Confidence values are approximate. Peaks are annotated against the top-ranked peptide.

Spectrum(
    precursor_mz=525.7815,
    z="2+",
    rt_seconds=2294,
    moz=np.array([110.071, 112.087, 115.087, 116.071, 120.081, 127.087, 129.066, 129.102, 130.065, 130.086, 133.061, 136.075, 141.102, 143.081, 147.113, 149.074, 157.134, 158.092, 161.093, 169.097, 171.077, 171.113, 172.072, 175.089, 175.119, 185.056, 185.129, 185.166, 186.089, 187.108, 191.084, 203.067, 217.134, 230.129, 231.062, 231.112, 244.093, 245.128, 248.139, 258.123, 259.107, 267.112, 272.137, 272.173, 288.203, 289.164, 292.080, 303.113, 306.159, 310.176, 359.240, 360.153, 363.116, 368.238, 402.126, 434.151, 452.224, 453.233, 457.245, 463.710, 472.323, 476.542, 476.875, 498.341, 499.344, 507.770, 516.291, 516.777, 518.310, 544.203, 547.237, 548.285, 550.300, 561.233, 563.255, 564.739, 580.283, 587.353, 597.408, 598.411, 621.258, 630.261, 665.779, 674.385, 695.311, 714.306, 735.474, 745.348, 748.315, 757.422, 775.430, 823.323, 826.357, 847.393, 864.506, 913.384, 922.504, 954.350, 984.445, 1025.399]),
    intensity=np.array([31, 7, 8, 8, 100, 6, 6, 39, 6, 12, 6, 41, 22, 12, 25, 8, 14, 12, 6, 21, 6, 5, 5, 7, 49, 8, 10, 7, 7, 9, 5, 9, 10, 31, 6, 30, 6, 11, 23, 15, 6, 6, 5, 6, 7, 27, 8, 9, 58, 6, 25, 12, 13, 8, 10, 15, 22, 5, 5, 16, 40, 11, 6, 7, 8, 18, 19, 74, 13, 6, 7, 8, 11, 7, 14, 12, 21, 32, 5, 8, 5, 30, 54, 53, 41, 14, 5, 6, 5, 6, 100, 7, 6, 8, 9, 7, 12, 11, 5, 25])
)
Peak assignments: 175.119 = y1; 288.203 = y2; 359.240 = y3; 472.323 = y4; 587.353 = y5; 674.385 = y6; 775.430 = y7; 922.504 = y8; 158.092 = y1-NH3; 757.422 = y7-H2O; 453.233 = y8-NH3 2+; 258.123 = b2-H2O; 259.107 = b2-NH3; 360.153 = b3-NH3; 561.233 = b5-H2O; 745.348 = b7-H2O; 248.139 = a2; 516.777 = precursor-H2O 2+; 112.087 = imm(R-NH3); 120.081 = imm(F)
Best match: QFTSDIALR
Est. probability: 0.99
Molecular formula: C46H75N13O15
Intensity explained: 36%
Backbone bonds with an ion: 8 of 8
Neutral mass: 1049.548 Da

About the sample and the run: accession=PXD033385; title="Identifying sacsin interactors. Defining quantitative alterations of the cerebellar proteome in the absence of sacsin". Species listed for the study: Homo sapiens and Mus musculus. Recorded for this sample: strain: C57BL/6; material: cerebellum; genotype: wild type; extract: whole tissue lysate (8 M urea); method: Orbitrap Exploris 480. The protease here was trypsin. MS/MS fragmentation: HCD.